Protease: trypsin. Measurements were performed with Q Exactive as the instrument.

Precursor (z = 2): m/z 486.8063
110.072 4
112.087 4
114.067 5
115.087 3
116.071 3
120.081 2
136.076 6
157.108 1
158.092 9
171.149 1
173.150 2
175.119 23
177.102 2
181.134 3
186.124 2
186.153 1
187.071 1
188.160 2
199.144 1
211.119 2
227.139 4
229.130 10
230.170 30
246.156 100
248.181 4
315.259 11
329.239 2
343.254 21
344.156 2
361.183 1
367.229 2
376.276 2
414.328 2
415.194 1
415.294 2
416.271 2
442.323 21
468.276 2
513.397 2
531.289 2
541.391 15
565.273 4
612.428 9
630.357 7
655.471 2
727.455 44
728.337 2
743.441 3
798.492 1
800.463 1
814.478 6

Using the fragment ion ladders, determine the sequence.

The neutral mass is 971.598 Da for the 2+ precursor at m/z 486.8063.

Reading the y ions from the C-terminus, with water plus a proton (19.018) as the start:
y1 175.119: +156.101 = R
y2 246.156: +71.037 = A
y3 361.183: +115.027 = D
y5 531.289: +170.106 = possibly A + V, or G + L/I (order not shown)
y6 630.357: +99.068 = V
MH+ - last y ion: 342.25 = L/I with the terminal +229.16

b-ion ladder, read starting at the N-terminus, from a single proton (1.007):
b1 343.254: +342.247 = L/I with the terminal +229.16
b2 442.323: +99.069 = V
b3 541.391: +99.068 = V
b4 612.428: +71.037 = A
b5 727.455: +115.027 = D
b6 798.492: +71.037 = A
Gap from the last b ion to MH+ - H2O: 156.10 = R

Sequence matched: [TMT6plex]-IVVADAR (theoretical mass 971.597 Da). The ladders do not distinguish L from I.

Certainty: 99%
Fragment ions:
- y1 +R, 175.119
- y2 +A, 246.156
- y3 +D, 361.183
- y5 +VA, 531.289
- y6 +V, 630.357
- b1 +[TMT6plex]-I, 343.254
- b2 +V, 442.323
- b3 +V, 541.391
- b4 +A, 612.428
- b5 +D, 727.455
- b6 +A, 798.492
- y1-H2O, 157.108
- y1-NH3, 158.092
- y2-NH3, 229.130
- y3-NH3, 344.156
- y4-NH3, 415.194
- a1, 315.259
- a2, 414.328
- a3, 513.397
- int VV-CO, 171.149
- int AD, 187.071
- int VV, 199.144
- immonium R-NH3, 112.087
- cleaved tag, 230.170